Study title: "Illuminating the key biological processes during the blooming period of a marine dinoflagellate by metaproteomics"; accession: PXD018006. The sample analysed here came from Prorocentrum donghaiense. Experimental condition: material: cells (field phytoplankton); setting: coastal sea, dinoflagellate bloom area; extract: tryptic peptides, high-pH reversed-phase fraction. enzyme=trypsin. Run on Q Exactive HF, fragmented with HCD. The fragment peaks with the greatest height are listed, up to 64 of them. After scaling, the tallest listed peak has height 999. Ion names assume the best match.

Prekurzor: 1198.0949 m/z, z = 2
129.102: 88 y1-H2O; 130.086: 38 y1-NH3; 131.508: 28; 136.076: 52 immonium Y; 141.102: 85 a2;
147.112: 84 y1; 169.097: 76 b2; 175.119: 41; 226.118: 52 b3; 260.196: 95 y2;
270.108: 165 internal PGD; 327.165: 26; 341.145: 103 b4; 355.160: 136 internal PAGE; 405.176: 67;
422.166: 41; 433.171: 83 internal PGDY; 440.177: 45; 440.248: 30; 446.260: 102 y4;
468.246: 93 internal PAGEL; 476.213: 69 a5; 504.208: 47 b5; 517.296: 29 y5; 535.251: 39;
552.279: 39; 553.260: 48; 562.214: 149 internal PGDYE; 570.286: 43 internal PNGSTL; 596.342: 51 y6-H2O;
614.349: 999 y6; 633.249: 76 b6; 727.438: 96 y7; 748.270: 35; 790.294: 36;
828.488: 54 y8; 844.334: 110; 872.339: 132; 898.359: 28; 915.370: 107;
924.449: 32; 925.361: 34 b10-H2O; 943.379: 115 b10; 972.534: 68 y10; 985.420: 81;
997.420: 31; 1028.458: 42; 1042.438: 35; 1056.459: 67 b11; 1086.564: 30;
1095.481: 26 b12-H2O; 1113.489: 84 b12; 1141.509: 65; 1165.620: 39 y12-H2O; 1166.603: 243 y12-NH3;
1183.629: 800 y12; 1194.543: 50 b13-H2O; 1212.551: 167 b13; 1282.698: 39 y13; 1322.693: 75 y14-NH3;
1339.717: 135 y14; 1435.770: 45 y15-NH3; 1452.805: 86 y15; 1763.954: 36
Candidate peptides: {"APGDYEN(-17.03)GGVLGVPNGSTLPAGELK": "70%"}